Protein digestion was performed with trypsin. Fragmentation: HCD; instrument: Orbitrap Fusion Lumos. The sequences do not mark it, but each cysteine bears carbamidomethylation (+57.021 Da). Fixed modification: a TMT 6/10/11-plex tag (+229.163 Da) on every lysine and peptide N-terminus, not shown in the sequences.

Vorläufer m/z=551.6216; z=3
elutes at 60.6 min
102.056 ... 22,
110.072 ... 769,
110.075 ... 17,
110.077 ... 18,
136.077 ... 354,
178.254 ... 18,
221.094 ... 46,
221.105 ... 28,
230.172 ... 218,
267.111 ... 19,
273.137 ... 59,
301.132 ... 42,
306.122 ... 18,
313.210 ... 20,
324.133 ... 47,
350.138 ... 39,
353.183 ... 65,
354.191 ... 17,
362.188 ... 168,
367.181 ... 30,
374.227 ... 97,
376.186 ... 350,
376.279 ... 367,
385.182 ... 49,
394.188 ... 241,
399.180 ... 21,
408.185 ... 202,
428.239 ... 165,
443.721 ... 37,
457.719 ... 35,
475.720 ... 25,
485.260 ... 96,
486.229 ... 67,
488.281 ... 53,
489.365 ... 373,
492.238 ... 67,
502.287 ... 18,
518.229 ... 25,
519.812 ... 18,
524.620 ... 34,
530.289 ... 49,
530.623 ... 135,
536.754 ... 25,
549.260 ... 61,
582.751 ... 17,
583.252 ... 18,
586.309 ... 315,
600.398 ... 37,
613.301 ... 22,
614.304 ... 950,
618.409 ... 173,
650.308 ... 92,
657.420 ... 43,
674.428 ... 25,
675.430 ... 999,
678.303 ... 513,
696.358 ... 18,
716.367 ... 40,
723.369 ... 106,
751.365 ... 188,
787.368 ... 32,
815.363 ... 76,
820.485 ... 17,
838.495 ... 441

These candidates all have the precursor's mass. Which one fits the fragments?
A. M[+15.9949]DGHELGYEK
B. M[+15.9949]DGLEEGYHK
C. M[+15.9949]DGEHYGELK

C; M[+15.9949]DGEHYGELK. Matched b and y ions by option: 6 for A, 3 for B and 13 for C.

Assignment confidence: 0.99
Interpreted peaks:
y1	376.279
y2	489.365
y3	618.409
y4	675.430
y5	838.495
y6 2+	488.281
b2	492.238
b3	549.260
b4	678.303
b5	815.363
b5 2+	408.185
b7 2+	518.229
b8 2+	582.751
y3-H2O	600.398
y4-H2O	657.420
y5-H2O	820.485
b2-CH4SO	428.239
b3-CH4SO	485.260
b4-CH4SO	614.304
b5-CH4SO	751.365
b5-H2O 2+	399.180
a4	650.308
a5	787.368
p-CH4SO 3+	530.289
int. YG	221.094
int. EH	267.111
int. HY-CO	273.137
int. HY	301.132
int. GEH-H2O	306.122
int. GEH	324.133
int. YGE	350.138
immonium E	102.056
immonium H	110.072
immonium Y	136.077
intact tag	230.172
b8 2+ isotope	583.252